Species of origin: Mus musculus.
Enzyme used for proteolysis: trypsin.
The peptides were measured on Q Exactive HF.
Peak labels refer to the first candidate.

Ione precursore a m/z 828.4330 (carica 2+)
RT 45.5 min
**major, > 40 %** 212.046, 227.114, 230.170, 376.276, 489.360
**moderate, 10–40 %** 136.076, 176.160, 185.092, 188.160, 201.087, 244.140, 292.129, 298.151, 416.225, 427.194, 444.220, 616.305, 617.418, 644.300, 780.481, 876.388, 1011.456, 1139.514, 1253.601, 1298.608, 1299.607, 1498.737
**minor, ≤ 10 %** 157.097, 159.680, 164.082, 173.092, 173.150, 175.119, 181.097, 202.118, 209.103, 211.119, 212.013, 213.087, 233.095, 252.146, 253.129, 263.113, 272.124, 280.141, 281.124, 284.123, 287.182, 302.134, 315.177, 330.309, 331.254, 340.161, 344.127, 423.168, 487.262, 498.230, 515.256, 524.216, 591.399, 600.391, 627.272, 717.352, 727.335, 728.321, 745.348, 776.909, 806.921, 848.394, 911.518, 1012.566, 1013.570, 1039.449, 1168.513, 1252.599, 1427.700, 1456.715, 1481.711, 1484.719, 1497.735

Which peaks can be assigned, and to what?
136.076 imm. Y, 173.092 internal-AE-CO, 201.087 internal-AE, 227.114 b2-NH3, 230.170 tag ion, 233.095 internal-TM, 244.140 b2, 272.124 internal-AEA, 284.123 internal-AET-H2O, 287.182 a3, 292.129 internal-YQ, 298.151 b3-NH3, 302.134 internal-AET, 315.177 b3, 376.276 y1, 416.225 a4, 423.168 internal-MYQ, 427.194 b4-NH3, 444.220 b4, 487.262 a5, 489.360 y2, 498.230 b5-NH3, 515.256 b5, 524.216 internal-TMYQ, 600.391 y3-NH3, 616.305 a6, 617.418 y3, 627.272 b6-NH3, 644.300 b6, 717.352 a7, 727.335 b7-H2O, 728.321 b7-NH3, 745.348 b7, 780.481 y4, 848.394 a8, 876.388 b8, 911.518 y5, 1011.456 a9, 1012.566 y6, 1013.570 y6 M+1, 1039.449 b9

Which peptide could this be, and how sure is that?
SRAEAETMYQIK[+229.1629] (secure)

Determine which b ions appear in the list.
b2, b3, b4, b5, b6, b7, b8 and b9.

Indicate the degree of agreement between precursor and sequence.
The computed m/z is 828.4348; the error is therefore -2.2 ppm.